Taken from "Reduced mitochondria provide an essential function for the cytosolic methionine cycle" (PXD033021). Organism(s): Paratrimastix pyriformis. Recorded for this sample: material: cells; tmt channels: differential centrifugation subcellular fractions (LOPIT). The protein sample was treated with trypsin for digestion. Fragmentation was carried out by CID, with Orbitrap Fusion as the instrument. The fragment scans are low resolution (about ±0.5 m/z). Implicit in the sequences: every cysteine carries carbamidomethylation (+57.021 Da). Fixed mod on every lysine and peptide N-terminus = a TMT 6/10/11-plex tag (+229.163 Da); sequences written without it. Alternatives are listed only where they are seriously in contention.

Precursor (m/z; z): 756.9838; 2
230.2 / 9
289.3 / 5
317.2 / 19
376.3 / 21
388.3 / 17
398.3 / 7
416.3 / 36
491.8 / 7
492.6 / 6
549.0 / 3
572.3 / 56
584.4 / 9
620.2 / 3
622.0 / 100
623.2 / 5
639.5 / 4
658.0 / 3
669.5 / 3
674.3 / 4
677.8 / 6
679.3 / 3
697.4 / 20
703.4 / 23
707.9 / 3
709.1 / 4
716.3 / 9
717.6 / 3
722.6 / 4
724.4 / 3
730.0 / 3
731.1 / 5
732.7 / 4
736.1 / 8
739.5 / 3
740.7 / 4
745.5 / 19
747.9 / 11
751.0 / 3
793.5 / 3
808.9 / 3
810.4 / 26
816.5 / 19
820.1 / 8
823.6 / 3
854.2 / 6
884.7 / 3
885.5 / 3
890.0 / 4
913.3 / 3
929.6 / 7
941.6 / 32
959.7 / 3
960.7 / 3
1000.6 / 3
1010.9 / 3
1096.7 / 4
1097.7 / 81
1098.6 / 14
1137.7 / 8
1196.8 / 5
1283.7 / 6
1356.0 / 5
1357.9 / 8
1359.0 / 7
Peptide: SVPALLMPVK - 99%
Modified residues: only the fixed ones | Formula: C65[13C]8H127N13[15N]2O16S | Calculated mass: 1511.9515 Da | Explained intensity: 58% | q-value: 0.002 | From protein: Hercynylcysteine sulfoxide lyase (PAPYR_1008, A0ABQ8UU57) | Observed mass: 1511.953 Da | Peptide ends: one end was not made by the enzyme
Peak identities:
* 376.3 = y_1
* 572.3 = y_3
* 703.4 = y_4
* 816.5 = y_5
* 929.6 = y_6
* 1000.6 = y_7
* 1097.7 = y_8
* 1196.8 = y_9
* 317.2 = b_1
* 416.3 = b_2
* 584.4 = b_4
* 697.4 = b_5
* 810.4 = b_6
* 941.6 = b_7
* 1137.7 = b_9
* 398.3 = b_2-H2O
* 289.3 = a_1
* 388.3 = a_2
* 669.5 = a_5
* 747.9 = prec-H2O++
* 1098.6 = y_8 13C